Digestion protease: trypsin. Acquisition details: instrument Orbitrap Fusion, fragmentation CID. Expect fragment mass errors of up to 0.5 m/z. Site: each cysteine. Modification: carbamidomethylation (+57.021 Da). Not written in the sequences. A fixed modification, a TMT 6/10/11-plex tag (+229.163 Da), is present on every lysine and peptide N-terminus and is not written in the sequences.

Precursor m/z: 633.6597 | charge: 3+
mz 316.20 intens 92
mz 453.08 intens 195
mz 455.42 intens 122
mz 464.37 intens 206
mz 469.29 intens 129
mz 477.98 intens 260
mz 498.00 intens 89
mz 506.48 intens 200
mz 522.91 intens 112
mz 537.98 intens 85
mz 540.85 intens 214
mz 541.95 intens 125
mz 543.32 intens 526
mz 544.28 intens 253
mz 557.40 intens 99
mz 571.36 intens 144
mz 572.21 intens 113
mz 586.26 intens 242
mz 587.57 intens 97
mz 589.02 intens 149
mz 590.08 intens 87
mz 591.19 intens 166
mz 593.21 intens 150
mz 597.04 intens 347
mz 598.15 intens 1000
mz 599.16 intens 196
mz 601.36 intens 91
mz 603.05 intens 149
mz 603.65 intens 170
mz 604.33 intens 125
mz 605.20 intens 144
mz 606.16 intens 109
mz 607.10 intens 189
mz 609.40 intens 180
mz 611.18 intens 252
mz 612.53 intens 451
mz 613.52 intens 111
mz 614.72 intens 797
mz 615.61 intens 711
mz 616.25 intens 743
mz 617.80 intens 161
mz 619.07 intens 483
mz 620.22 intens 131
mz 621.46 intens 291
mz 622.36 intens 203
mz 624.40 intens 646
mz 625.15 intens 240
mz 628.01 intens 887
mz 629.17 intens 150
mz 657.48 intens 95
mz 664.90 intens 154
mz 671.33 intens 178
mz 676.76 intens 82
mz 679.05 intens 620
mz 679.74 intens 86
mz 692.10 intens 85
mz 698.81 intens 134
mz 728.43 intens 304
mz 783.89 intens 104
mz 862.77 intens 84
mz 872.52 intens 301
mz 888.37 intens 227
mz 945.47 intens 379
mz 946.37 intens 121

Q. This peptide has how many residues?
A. 15 amino acid residues.

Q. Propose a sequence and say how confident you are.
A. RGTLCHGCGQPITGR
Posterior probability: 0.99

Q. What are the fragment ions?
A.
  316.20 y3-NH3
  477.98 b6^2+
  506.48 b7^2+
  543.32 y5
  586.26 b8^2+
  614.72 b9^2+
  628.01 parent-H2O^3+
  657.48 b4
  671.33 y6
  679.05 b10^2+
  728.43 y7
  783.89 b12^2+
  888.37 y8
  945.47 y9
  946.37 y9 13C

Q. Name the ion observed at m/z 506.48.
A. The peak at m/z 506.48 is the ion b7^2+, which here means the first 7 residues (RGTLCHG), charge 2+.

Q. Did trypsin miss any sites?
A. 1 in total, after R1.

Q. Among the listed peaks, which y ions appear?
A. y5, y6, y7, y8 and y9.

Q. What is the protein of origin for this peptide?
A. Leupaxin (LPXN, O60711), residues 325 to 339.